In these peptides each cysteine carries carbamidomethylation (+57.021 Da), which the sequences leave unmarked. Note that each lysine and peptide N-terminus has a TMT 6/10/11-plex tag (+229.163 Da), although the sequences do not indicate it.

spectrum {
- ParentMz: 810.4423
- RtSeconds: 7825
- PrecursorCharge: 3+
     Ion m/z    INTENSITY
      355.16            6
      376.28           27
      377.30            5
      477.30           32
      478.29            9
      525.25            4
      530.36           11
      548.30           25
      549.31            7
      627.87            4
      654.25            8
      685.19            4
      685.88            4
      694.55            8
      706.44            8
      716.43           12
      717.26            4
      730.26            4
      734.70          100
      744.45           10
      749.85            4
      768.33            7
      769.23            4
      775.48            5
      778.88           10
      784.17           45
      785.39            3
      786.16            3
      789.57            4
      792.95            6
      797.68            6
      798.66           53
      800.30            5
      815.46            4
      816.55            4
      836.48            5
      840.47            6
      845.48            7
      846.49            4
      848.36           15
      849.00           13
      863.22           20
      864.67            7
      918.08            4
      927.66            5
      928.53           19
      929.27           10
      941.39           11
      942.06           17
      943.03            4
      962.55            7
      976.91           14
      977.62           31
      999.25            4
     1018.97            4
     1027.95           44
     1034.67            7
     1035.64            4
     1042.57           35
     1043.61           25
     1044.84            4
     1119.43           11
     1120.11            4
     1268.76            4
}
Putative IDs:
1) GQTEVALNPEQAVEWATK (99%)
Molecular formula: C102[13C]8H175N25[15N]2O34 | Theoretical neutral mass: 2428.3004 Da | Mass error: +1.9 ppm | Matched intensity: 59% | Cleavages seen: 11 of 17 | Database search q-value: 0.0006 | Taxon: Paratrimastix pyriformis | Observed mass: 2428.305 Da | Peptide ends: one end was not made by the enzyme | Residues whose order the peaks leave open: G1-V5, P9-E10, Q11-A12
Matched peaks:
- b(12)²⁺, 734.70
- b(13)²⁺, 784.17
- b(17)²⁺, 1027.95
- b(8), 1042.57
- y(2), 477.30
- y(1), 376.28
- y(3), 548.30
- b(8)+i, 1043.61
- b(7), 928.53
- b(14)²⁺, 848.36
- b(16)²⁺, 976.91
- y(4)-H2O or a(5), 716.43
- b(15)²⁺, 941.39
- y(3)-H2O, 530.36
- b(5), 744.45
- y(2)+i, 478.29
- y(10)²⁺, 694.55
- y(5)-H2O, 845.48
- y(6), 962.55
- y(3)+i, 549.31
- y(1)+i, 377.30
- b(6), 815.46
- b(10), 1268.76

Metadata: The analysed material came from Paratrimastix pyriformis. Experimental condition: material: cells; tmt channels: differential centrifugation subcellular fractions (LOPIT). The proteins were cleaved with trypsin. Spectra were recorded on Orbitrap Fusion using CID fragmentation. Low-resolution MS/MS; allow 0.5 m/z on fragment masses.